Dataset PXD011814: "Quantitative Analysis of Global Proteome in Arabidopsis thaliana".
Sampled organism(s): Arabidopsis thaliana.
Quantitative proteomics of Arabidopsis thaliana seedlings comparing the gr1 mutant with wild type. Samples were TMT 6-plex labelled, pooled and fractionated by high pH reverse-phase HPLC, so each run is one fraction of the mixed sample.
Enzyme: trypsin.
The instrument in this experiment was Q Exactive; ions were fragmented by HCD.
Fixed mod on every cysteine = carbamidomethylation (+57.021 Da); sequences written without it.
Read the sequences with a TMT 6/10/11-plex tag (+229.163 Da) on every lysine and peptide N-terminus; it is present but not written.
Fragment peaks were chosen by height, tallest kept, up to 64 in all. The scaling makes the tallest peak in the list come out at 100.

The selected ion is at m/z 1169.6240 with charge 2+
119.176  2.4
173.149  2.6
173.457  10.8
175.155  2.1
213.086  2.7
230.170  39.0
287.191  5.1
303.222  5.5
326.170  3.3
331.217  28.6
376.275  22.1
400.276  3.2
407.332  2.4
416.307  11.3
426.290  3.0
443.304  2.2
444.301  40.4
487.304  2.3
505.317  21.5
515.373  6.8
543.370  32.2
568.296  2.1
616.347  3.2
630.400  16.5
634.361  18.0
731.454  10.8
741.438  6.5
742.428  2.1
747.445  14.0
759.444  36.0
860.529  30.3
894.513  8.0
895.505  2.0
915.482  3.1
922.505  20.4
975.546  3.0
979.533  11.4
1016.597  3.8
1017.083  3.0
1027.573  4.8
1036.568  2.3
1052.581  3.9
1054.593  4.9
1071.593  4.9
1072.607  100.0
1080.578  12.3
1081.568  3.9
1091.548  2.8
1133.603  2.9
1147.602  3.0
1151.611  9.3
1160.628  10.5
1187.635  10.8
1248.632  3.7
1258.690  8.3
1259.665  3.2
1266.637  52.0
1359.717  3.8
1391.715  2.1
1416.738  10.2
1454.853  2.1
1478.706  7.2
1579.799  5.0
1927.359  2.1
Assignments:
  376.275 y1
  505.317 y2
  634.361 y3
  747.445 y4
  860.529 y5
  975.546 y6
  1072.607 y7
  1187.635 y8
  1359.717 y10
  1416.738 y11
  1579.799 y12
  331.217 b1
  444.301 b2
  543.370 b3
  630.400 b4
  759.444 b5
  922.505 b6
  979.533 b7
  1080.578 b8
  1151.611 b9
  1266.637 b10
  1478.706 b12
  487.304 y2-H2O
  616.347 y3-H2O
  1054.593 y7-H2O
  426.290 b2-H2O
  741.438 b5-H2O
  1133.603 b9-H2O
  1248.632 b10-H2O
  303.222 a1
  416.307 a2
  515.373 a3
  894.513 a6
  1052.581 a8
  213.086 DP internal
  326.170 PDL internal
  568.296 PDLLE internal
  230.170 whole tag
Proposed peptides:
1) TIVSEYGTADPDLLEEK (0.99)
Formula: C98[13C]8H170N20[15N]2O36; Precursor error: -1.0 ppm; Intensity explained: 85%; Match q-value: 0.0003; Precursor neutral mass: 2337.233 Da; Residues the ladder does not order: none